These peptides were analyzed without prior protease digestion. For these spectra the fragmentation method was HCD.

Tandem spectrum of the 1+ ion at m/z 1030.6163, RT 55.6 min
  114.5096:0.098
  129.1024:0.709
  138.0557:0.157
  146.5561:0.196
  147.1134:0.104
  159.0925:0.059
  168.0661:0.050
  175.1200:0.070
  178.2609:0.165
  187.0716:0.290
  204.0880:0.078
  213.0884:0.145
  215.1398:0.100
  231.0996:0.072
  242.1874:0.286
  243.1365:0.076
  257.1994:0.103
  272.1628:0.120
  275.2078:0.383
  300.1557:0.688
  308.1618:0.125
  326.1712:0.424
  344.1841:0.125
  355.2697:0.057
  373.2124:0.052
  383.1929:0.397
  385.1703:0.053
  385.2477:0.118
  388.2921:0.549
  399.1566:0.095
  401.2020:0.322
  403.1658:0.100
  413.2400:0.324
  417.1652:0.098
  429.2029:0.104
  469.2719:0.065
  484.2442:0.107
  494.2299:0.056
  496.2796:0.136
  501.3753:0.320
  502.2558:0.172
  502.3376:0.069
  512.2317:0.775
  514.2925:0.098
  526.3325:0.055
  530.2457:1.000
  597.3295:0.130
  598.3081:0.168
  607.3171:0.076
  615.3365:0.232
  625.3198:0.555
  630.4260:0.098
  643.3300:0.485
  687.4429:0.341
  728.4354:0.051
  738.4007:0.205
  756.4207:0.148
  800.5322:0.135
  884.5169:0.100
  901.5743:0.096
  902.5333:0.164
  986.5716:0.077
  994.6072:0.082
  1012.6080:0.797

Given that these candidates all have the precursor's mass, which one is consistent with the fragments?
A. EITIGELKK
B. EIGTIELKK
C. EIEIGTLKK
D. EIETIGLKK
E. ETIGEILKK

Choice E (ETIGEILKK).

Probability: 0.99
Peaks accounted for:
- 129.1024: y1-H2O+
- 147.1134: y1+
- 187.0716: internal GE
- 215.1398: internal TI
- 231.0996: b2+
- 242.1874: internal LK
- 243.1365: internal EI
- 257.1994: y2-H2O+
- 272.1628: internal TIG
- 275.2078: y2+
- 300.1557: internal IGE
- 344.1841: b3+
- 355.2697: internal ILK
- 373.2124: a4+
- 383.1929: b4-H2O+
- 388.2921: y3+
- 401.2020: b4+
- 413.2400: internal IGEI
- 501.3753: y4+
- 502.2558: a5+
- 512.2317: b5-H2O+
- 530.2457: b5+
- 615.3365: a6+
- 625.3198: b6-H2O+
- 630.4260: y5+
- 643.3300: b6+
- 687.4429: y6+
- 738.4007: b7-H2O+
- 756.4207: b7+
- 800.5322: y7+
- 884.5169: b8+
- 901.5743: y8+
- 1012.6080: precursor-H2O+